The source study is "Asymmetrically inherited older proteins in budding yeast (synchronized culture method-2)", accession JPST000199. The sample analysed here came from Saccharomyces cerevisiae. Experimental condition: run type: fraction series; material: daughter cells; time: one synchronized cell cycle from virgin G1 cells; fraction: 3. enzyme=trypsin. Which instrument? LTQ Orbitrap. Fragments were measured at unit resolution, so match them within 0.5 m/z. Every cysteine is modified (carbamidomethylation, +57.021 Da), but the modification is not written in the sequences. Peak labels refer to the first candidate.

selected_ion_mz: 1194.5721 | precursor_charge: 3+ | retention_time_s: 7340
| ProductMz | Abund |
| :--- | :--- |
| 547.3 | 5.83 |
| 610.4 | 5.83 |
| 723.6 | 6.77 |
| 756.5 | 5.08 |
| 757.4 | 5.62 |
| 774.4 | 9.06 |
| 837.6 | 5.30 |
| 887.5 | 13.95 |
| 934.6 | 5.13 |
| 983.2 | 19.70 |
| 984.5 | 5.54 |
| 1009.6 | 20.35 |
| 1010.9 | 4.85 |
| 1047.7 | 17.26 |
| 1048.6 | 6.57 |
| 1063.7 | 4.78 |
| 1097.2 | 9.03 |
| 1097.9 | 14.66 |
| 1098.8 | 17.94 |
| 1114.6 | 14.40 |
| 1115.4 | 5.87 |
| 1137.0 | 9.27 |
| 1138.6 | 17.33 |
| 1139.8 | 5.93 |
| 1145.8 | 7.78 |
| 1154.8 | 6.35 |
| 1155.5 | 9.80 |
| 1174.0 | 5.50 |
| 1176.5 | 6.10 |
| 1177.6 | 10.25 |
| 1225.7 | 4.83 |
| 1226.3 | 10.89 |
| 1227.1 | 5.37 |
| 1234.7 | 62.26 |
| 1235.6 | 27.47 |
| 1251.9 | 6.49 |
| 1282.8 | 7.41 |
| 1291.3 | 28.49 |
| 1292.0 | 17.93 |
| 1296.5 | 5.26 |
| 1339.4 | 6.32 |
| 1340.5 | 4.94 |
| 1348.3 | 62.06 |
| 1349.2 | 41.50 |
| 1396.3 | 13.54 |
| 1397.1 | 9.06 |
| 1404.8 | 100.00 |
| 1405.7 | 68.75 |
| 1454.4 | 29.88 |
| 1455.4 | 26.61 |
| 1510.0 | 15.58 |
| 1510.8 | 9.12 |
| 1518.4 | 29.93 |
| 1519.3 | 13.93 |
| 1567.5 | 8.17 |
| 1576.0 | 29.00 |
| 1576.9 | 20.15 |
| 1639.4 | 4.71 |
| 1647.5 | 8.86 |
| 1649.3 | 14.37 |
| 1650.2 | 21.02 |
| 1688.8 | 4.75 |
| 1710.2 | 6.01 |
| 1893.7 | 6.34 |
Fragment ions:
- 547.3: b5
- 610.4: y6
- 723.6: y7
- 756.5: b7-H2O
- 757.4: b7-NH3
- 774.4: b7
- 887.5: b8
- 934.6: y9-H2O
- 983.2: y17^2
- 984.5: b9-NH3
- 1009.6: y10
- 1047.7: y18^2
- 1097.9: y19^2
- 1114.6: b10
- 1115.4: b10 iso1
- 1138.6: y11
- 1139.8: y11 iso1
- 1145.8: y20-H2O^2
- 1154.8: y20^2
- 1225.7: y21-H2O^2
- 1234.7: y21^2
- 1251.9: y12
- 1291.3: y22^2
- 1348.3: y23^2
- 1404.8: y24^2
- 1454.4: y25^2
- 1518.4: y26^2
- 1576.0: y27^2
- 1647.5: b28^2
- 1649.3: y28^2
- 1688.8: y15
Peptide: VGQFDQVLNLCLTEFENCYLEGNDIHALAAK
Posterior probability: 99%
Elemental formula: C157H241N41O51S2; Monoisotopic mass: 3580.6967 Da; Precursor mass error: -0.6 ppm; Cleavages seen: 19 of 30; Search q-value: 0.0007; From protein: Fatty acid synthase subunit beta (FAS1, P07149); Location: 77-107; Taxon: Saccharomyces cerevisiae; Observed mass: 3580.694 Da